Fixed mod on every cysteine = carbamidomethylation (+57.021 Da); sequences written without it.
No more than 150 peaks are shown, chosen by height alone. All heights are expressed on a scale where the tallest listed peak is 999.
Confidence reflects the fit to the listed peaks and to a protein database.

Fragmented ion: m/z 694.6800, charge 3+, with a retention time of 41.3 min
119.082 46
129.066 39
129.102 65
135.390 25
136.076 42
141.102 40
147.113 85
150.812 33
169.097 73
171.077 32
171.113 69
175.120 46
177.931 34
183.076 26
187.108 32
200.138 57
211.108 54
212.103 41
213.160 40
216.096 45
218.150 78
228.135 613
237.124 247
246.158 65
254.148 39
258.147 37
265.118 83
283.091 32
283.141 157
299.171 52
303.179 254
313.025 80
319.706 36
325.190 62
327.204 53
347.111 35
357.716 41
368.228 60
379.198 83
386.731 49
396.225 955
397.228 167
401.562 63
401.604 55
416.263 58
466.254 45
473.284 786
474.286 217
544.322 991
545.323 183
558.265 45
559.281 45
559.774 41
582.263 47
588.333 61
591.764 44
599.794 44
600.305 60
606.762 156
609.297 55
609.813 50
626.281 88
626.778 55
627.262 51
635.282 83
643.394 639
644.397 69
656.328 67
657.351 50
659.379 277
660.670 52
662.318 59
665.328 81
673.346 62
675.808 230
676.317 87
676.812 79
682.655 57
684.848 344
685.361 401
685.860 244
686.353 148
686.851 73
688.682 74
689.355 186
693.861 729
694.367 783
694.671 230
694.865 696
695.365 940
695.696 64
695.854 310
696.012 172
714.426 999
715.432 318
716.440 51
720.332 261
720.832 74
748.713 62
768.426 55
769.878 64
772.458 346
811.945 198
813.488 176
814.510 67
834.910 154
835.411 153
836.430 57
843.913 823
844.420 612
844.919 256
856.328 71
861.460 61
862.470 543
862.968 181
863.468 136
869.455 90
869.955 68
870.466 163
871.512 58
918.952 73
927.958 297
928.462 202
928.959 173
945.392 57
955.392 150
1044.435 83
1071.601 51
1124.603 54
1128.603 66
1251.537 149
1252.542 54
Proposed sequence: INPAPANM(+15.99)EGGGGSVAVAGLGAR (0.90)
Calculated monoisotopic mass: 2081.0324 Da | Precursor error: -6.8 ppm | Intensity explained: 48% | Residues whose order the peaks leave open: I1-N2, P5-E9, G11-S14
Fragment annotation:
175.120,y1
246.158,y2
303.179,y3
416.263,y4
473.284,y5
544.322,y6
643.394,y7
714.426,y8
357.716,y8^2
813.488,y9
1071.601,y13
1128.603,y14
843.913,y19^2
927.958,y21^2
228.135,b2
325.190,b3
396.225,b4
834.910,y19-18^2
918.952,y21-18^2
211.108,b2-17
379.198,b4-17
1251.537,b14-18
200.138,a2
368.228,a4
688.682,precursor-18^3
129.066,internal AG
141.102,internal PA-28
169.097,internal PA
171.113,internal VA
187.108,internal SV
212.103,internal NP
258.147,internal SVA
283.141,internal NPA
299.171,internal AVAG
397.228,b4 isotope
474.286,y5 isotope
545.323,y6 isotope
644.397,y7 isotope
715.432,y8 isotope
716.440,y8 2nd isotope
835.411,y19-18^2 isotope
844.420,y19^2 isotope
844.919,y19^2 2nd isotope
928.462,y21^2 isotope
928.959,y21^2 2nd isotope
1252.542,b14-18 isotope

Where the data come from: Origin (species): Homo sapiens. These are HCD spectra.